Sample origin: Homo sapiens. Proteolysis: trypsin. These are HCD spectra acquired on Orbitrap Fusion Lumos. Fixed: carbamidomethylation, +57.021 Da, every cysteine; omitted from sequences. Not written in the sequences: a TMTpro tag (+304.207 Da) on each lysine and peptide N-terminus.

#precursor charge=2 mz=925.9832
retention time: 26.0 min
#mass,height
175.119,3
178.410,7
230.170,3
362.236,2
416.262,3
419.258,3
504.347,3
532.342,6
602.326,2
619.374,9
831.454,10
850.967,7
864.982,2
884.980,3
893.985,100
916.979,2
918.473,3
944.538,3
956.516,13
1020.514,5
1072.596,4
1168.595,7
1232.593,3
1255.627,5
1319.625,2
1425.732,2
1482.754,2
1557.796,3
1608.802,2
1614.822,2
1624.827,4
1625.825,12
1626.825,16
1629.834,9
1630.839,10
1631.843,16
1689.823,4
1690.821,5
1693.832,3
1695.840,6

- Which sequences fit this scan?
  1. GGLSPDLQSM[Oxidation]EQIR | 0.99

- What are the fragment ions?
  175.119 [y1+] | 416.262 [y3+] | 1020.514 [y8+] | 1232.593 [y10+] | 1319.625 [y11+] | 362.236 [b1+] | 419.258 [b2+] | 532.342 [b3+] | 619.374 [b4+] | 831.454 [b6+] | 944.538 [b7+] | 1072.596 [b8+] | 956.516 [y8-CH4SO+] | 1168.595 [y10-CH4SO+] | 1255.627 [y11-CH4SO+] | 1425.732 [y13-CH4SO+] | 504.347 [a3+] | 893.985 [parent-CH4SO++] | 916.979 [parent-H2O++]

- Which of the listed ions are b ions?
  b1, b2, b3, b4, b6, b7 and b8.

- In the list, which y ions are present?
  y1, y3, y8, y10 and y11.

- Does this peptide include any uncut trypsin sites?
  It has none.